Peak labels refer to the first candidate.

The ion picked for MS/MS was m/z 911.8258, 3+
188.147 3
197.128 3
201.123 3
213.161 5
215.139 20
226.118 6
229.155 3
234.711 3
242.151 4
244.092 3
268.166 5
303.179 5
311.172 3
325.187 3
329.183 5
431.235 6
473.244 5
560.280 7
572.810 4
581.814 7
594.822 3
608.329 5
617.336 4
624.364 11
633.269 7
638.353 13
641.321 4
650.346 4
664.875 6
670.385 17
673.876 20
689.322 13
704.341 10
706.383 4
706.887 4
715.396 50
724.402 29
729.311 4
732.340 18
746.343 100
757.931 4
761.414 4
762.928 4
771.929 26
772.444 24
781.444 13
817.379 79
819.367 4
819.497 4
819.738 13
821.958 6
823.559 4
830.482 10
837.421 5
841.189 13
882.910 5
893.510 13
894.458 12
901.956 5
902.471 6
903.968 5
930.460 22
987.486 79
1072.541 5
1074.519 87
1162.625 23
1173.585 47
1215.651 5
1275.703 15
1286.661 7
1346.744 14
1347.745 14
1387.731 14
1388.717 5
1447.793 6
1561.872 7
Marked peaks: 746.343 y6; 1074.519 y10; 817.379 y7; 987.486 y9; 715.396 b15-18^2+; 1173.585 y11; 724.402 b15^2+; 771.929 b16-18^2+; 1162.625 b12; 930.460 y8; 215.139 b2; 673.876 b14^2+; 670.385 b6; 1275.703 b13; 1347.745 b14 M+1; 1387.731 y13; 1346.744 b14; 638.353 b13^2+; 893.510 b19-18^2+; 689.322 y5; 830.482 b17^2+; 1286.661 y12; 560.280 y4; 581.814 b12^2+; 431.235 y3; 1447.793 b15; 664.875 b14-18^2+; 821.958 b17-17^2+; 213.161 internal-LV; 303.179 y2; 329.183 internal-SGIA; 729.311 y6-17; 572.810 b12-18^2+; 242.151 internal-GIA; 197.128 b2-18
Ranked matches:
* TIEGLRGPPPSGIATLVSGIAGEEQQR | almost certain
PTMs: none
Monoisotopic mass: 2732.4457 Da
Intensity explained: 75%
Backbone bonds with an ion: 16 of 26
Neutral mass: 2732.456 Da

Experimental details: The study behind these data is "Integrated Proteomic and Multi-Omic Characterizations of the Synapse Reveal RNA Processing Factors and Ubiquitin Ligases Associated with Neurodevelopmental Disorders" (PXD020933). The study covers Homo sapiens and Mus musculus. Conditions of this sample: strain: hiPSC-derived induced neurons; material: induced neurons; time: 3 weeks; extract: postsynaptic density fraction. The digestion used trypsin. Peptides were fragmented with HCD and the spectra were recorded on Q Exactive.